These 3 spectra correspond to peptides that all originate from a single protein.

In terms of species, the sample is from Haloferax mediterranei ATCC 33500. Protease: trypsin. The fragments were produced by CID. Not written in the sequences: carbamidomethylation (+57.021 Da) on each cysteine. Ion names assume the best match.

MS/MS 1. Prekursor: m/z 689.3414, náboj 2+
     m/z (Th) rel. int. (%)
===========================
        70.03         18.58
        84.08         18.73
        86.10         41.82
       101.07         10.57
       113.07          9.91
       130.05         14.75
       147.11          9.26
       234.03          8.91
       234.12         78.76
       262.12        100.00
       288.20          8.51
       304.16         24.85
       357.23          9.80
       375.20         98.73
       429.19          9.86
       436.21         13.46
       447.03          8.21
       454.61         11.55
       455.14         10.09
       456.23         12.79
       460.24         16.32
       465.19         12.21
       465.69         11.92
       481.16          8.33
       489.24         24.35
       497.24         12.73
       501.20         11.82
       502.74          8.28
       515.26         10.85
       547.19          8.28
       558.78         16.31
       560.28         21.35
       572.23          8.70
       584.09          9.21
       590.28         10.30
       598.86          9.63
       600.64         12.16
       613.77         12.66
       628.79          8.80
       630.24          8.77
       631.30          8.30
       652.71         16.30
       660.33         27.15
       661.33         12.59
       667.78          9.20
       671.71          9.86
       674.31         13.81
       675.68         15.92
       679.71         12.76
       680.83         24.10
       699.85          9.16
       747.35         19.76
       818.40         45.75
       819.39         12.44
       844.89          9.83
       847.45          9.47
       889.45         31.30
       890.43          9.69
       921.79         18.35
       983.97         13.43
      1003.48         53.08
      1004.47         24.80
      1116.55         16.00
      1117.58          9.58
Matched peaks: 304.16 (y2), 660.33 (y6), 747.35 (y7), 818.40 (y8), 889.45 (y9), 1003.48 (y10), 1116.55 (y11), 558.78 (y11++), 262.12 (b2), 375.20 (b3), 489.24 (b4), 560.28 (b5), 436.21 (y9-H2O++), 234.12 (a2), 680.83 (parent-NH3++), 86.10 (Imm-L/I)
Best match: NFINAASAEGVER
Confidence: 99%
Close rivals: nothing close

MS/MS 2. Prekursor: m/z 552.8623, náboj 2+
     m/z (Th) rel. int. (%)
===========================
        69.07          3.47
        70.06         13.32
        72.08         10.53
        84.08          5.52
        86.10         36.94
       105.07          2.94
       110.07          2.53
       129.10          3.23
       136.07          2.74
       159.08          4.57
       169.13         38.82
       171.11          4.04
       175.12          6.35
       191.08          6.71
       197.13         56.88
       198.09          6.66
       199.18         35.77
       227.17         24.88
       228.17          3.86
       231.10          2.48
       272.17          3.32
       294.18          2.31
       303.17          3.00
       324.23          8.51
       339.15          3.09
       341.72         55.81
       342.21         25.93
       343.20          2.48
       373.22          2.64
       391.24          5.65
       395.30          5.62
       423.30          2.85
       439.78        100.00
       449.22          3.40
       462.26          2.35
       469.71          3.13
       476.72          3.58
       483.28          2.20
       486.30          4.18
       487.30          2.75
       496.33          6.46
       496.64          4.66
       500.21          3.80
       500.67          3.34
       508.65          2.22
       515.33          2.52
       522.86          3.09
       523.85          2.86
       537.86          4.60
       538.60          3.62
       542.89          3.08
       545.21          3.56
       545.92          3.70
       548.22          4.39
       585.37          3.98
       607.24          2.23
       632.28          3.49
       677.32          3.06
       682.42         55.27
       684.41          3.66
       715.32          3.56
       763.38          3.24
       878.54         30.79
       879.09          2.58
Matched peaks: 175.12 (y1), 272.17 (y2), 373.22 (y3), 486.30 (y4), 585.37 (y5), 682.42 (y6), 341.72 (y6++), 878.54 (y8), 439.78 (y8++), 496.33 (y9++), 227.17 (b2), 324.23 (b3), 423.30 (b4), 199.18 (a2), 169.13 (internal-PV-CO), 197.13 (internal-PV), 70.06 (Imm-P), 72.08 (Imm-V), 86.10 (Imm-L/I)
Best match: ILPVPVLTPR
Confidence: 99%
Close rivals: nothing close

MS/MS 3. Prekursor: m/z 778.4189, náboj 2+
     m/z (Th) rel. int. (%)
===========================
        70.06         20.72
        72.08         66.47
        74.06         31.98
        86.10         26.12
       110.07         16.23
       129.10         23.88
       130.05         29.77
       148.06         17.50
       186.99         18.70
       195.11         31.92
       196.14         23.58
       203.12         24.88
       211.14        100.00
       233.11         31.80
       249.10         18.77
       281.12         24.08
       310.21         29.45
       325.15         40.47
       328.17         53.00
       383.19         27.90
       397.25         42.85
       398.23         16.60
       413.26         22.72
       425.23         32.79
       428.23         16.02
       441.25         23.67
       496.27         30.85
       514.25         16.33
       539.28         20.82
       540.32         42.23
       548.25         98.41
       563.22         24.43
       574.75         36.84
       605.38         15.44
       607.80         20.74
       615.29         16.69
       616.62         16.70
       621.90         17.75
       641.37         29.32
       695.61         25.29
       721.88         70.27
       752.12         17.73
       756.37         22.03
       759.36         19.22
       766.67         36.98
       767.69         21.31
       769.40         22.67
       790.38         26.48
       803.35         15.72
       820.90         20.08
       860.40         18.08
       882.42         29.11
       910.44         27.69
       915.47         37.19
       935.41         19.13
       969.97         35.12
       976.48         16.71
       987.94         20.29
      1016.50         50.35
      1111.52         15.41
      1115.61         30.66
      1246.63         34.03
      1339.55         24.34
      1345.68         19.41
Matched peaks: 915.47 (y7), 1016.50 (y8), 1246.63 (y10), 1345.68 (y11), 721.88 (y12++), 211.14 (b2), 310.21 (b3), 441.25 (b4), 540.32 (b5), 641.37 (b6), 615.29 (y10-NH3++), 769.40 (parent-H2O++), 328.17 (internal-PVM), 70.06 (Imm-P), 72.08 (Imm-V), 74.06 (Imm-T), 86.10 (Imm-L/I)
Best match: LPVMVTPQWVETR
Confidence: 99%
Close rivals: nothing close

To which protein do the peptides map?
NAD-dependent epimerase/dehydratase family protein (nolA_2, I3R0T6).

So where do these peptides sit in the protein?
NFINAASAEGVER (89-101), LPVMVTPQWVETR (162-174), ILPVPVLTPR (228-237).

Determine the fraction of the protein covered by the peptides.
Out of 310 residues, 36; that is 12%.